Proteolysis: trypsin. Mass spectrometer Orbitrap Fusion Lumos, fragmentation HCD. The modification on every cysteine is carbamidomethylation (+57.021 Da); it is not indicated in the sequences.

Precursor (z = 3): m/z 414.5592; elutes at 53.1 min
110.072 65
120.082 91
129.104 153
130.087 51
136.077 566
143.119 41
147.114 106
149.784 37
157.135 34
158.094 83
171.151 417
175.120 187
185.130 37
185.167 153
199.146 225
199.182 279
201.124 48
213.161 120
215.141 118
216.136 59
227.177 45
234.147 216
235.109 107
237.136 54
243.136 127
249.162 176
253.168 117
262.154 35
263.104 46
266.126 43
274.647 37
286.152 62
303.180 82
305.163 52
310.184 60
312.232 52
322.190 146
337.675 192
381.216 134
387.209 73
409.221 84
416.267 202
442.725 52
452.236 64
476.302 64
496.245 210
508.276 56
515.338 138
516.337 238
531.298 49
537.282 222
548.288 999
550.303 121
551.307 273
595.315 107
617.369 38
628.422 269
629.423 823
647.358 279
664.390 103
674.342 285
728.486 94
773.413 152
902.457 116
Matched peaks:
ion	m/z
y1 +K	147.114
y2 +S	234.147
y3 +F	381.216
y4 +D	496.245
y5 +V	595.315
b4	548.288
b4++	274.647
b5 +V	647.358
y1-H2O	129.104
y1-NH3	130.087
y2-H2O	216.136
b2-NH3	253.168
imm F	120.082
imm Y	136.077
Rank 1: LRYDVVDFSK
How sure: 0.99
Modifications: none | Chemical formula: C57H88N14O17 | Calculated mass: 1240.6452 Da | Mass error: +8.5 ppm | Bonds covered: 6 of 9 | Residues whose order the peaks leave open: L1-D4
Likely also present: VVLVLAGR (2+), giving y1 175.120, b2 199.146, y3 303.180, b3 312.232, y4 416.267, y5 515.338, y6 628.422